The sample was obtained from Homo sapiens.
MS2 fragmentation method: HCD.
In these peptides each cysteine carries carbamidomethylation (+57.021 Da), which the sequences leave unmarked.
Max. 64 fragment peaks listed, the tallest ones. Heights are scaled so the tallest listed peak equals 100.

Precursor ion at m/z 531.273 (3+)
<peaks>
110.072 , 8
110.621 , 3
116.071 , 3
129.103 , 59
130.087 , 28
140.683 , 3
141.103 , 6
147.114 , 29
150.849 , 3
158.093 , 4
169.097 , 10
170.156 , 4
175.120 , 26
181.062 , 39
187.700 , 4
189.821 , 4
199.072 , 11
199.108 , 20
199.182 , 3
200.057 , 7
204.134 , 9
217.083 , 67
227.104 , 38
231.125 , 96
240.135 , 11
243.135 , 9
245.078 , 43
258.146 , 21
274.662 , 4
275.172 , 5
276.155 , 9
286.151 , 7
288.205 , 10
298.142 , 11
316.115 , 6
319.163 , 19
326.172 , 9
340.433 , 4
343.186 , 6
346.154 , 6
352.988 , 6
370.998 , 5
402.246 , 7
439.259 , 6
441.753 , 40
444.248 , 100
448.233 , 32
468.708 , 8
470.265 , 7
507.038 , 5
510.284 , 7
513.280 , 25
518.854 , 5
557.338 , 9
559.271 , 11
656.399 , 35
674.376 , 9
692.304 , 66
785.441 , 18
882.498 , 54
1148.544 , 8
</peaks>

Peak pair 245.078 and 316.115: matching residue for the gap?
Here the gap is 71.037, a match for alanine (A) with its residue mass of 71.037.

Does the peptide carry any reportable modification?
No.

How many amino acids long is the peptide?
14 amino acid residues.

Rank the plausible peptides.
DEAEKHPEVLPAEK 0.99

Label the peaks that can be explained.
{"y(4)": 444.248, "a(2)": 217.083, "b(6)-18": 692.304, "y(1)-18": 129.103, "y(8)": 882.498, "b(2)": 245.078, "y(8)(2+)": 441.753, "internal PE": 227.104, "y(6)": 656.399, "y(1)": 147.114, "y(1)-17": 130.087, "y(2)-18": 258.146, "internal PE-28": 199.108, "y(7)": 785.441, "internal PAE": 298.142, "internal PA": 169.097, "y(12)(2+)": 674.376, "internal PEV": 326.172, "y(2)": 276.155, "y(5)": 557.338, "b(8)(2+)": 468.708, "imm. H": 110.072, "y(9)(2+)": 510.284, "internal PEVL": 439.259, "internal PA-28": 141.103, "b(3)": 316.115}